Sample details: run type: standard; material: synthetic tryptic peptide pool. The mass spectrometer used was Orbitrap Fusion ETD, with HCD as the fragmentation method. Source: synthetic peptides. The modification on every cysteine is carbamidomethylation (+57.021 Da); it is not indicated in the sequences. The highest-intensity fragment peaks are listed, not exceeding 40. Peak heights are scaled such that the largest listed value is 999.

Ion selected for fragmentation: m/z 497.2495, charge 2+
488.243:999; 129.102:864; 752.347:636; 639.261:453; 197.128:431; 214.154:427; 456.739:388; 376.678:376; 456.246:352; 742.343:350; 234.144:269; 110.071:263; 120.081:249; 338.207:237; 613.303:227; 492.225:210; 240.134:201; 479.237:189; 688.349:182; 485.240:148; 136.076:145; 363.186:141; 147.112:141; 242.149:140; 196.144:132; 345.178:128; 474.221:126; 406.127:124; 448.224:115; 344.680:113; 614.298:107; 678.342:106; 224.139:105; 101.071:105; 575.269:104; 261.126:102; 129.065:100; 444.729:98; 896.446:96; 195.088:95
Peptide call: QILM[+15.9949]EEKS
Match probability: 99%
PTMs: oxidation on M4
Elemental formula: C41H72N10O16S
Calculated mass: 992.4848 Da
Precursor error: -0.4 ppm
Residues the ladder does not order: Q1-I2
Assignments:
488.243:999 "prec-H2O^2+"; 129.102:864 "unassigned"; 752.347:636 "y6"; 639.261:453 "y5"; 197.128:431 "unassigned"; 214.154:427 "a2"; 456.739:388 "unassigned"; 376.678:376 "y6^2+"; 456.246:352 "unassigned"; 742.343:350 "b6-H2O"; 234.144:269 "y2"; 110.071:263 "unassigned"; 120.081:249 "unassigned"; 338.207:237 "b3-NH3"; 613.303:227 "b5-H2O"; 492.225:210 "y4"; 240.134:201 "unassigned"; 479.237:189 "unassigned"; 688.349:182 "y6-CH4SO"; 485.240:148 "b4-NH3"; 136.076:145 "unassigned"; 363.186:141 "y3"; 147.112:141 "unassigned"; 242.149:140 "b2"; 196.144:132 "unassigned"; 345.178:128 "y3-H2O"; 474.221:126 "y4-H2O"; 406.127:124 "int. M[+15.9949]EE"; 448.224:115 "unassigned"; 344.680:113 "y6-CH4SO^2+"; 614.298:107 "b5-H2O isotope"; 678.342:106 "unassigned"; 224.139:105 "b2-H2O"; 101.071:105 "a1"; 575.269:104 "y5-CH4SO"; 261.126:102 "int. LM[+15.9949]"; 129.065:100 "unassigned"; 444.729:98 "b7^2+"; 896.446:96 "unassigned"; 195.088:95 "unassigned"